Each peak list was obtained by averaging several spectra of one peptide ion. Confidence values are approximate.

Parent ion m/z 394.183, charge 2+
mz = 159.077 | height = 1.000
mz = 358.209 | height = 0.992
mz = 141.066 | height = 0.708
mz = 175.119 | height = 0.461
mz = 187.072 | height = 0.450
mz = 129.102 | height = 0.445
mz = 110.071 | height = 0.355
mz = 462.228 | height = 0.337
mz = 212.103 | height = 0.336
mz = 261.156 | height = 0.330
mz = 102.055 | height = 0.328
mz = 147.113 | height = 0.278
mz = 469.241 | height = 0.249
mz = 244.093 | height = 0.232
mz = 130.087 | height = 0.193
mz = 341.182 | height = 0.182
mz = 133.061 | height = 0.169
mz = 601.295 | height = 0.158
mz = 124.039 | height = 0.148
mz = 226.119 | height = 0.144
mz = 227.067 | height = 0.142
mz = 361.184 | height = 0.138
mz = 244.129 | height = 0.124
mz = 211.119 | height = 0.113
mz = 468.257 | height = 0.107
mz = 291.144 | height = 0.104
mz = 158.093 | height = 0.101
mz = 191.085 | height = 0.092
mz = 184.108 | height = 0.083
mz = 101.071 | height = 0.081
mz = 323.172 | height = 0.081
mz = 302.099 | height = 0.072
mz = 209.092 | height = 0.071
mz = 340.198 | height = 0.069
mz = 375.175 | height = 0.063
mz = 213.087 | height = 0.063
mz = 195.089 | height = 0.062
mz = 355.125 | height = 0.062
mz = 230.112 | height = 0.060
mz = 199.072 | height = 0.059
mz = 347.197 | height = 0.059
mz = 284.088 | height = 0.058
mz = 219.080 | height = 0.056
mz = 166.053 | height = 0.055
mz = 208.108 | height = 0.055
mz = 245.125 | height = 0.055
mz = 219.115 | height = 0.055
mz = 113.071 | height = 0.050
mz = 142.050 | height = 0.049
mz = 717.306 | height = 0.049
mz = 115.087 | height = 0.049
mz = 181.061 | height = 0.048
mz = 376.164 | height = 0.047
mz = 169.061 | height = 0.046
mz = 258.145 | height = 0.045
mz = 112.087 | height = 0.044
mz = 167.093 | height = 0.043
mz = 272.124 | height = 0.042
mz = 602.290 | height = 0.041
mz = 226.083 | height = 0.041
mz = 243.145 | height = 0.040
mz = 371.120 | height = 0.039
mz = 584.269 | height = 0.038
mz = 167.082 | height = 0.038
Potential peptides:
* GEDQPNK (prob. 99%)
Mods: none; Monoisotopic mass: 786.3508 Da; Bonds covered: 5 of 6; Protein match: Fructose-bisphosphate aldolase class 2 (fbaA, P0AB71); Location: 320-326; Residues the ladder does not order: G1-E2
Interpreted peaks: imm(Q) at 101.071; imm(E) at 102.055; y1-H2O+ at 129.102; y1-NH3+ at 130.087; y1+ at 147.113; a2+ at 159.077; b2-H2O+ at 169.061; int PN-CO at 184.108; b2+ at 187.072; int PN at 212.103; int QP at 226.119; y2-H2O+ at 243.145; int DQ at 244.093; y2-NH3+ at 244.129; y2+ at 261.156; b3-H2O+ at 284.088; b3+ at 302.099; y3-H2O+ at 340.198; y3-NH3+ at 341.182; y3+ at 358.209; y4-H2O+ at 468.257; y4-NH3+ at 469.241; y5-NH3+ at 584.269; y5+ at 601.295; y5+ isotope at 602.290

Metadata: Derived from Escherichia coli. Fragmentation technique: HCD.